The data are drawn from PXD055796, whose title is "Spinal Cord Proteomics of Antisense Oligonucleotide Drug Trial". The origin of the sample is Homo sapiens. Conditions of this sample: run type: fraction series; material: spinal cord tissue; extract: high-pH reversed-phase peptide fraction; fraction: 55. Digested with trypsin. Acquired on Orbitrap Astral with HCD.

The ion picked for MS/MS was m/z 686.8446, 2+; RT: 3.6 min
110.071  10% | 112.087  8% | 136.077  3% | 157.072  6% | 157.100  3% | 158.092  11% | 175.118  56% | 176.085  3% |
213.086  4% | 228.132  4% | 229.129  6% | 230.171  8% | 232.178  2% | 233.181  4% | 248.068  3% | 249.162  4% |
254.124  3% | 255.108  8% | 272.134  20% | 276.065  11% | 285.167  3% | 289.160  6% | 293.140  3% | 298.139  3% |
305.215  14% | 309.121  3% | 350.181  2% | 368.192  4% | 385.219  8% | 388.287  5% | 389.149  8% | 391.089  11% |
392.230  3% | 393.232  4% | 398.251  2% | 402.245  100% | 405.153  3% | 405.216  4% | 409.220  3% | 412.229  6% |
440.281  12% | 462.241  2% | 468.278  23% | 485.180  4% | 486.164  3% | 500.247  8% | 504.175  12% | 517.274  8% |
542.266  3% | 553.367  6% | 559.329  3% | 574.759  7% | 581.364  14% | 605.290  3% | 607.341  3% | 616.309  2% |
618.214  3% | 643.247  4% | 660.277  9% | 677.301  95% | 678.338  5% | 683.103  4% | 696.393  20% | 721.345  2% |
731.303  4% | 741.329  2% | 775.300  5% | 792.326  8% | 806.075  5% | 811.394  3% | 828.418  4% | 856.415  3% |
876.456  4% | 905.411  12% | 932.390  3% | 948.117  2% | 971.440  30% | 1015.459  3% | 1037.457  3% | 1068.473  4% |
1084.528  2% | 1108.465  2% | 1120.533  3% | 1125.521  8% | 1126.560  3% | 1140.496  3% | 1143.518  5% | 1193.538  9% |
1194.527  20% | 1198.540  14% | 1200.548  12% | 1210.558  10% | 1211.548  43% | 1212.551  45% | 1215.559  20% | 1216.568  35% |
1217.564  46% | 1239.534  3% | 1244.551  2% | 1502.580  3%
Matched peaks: y1+ 175.118, y2+ 289.160, y3+ 402.245, y4+ 517.274, y5+ 677.301, y6+ 792.326, y7+ 905.411, b1+ 468.278, b2+ 581.364, b3+ 696.393, b4+ 856.415, b5+ 971.440, b6+ 1084.528, y1-NH3+ 158.092, y2-NH3+ 272.134, y3-NH3+ 385.219, y4-NH3+ 500.247, y5-NH3+ 660.277, y6-NH3+ 775.300, a1+ 440.281, a2+ 553.367, a4+ 828.418, precursor-NH3++ 678.338, int(LN) 228.132, int(DC(cam)-CO) 248.068, int(DC(cam)) 276.065, int(IDC(cam)) 389.149, int(DC(cam)D) 391.089, int(IDC(cam)D) 504.175, immonium R-NH3 112.087, immonium Y 136.077, intact tag 305.215
Proposed sequence: (tmtpro)-YIDC(cam)DLNR
Posterior probability: 99%
Other contenders: none close
Modifications: a TMTpro tag on the N-terminus and carbamidomethylation on C4 | Formula: C52[13C]7H94N14[15N]2O19S | Explained intensity: 53% | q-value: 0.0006 | Source protein: Aspartoacylase (ASPA, P45381) | Location: 64-71 | Protein's organism: Homo sapiens | Observed mass: 1371.675 Da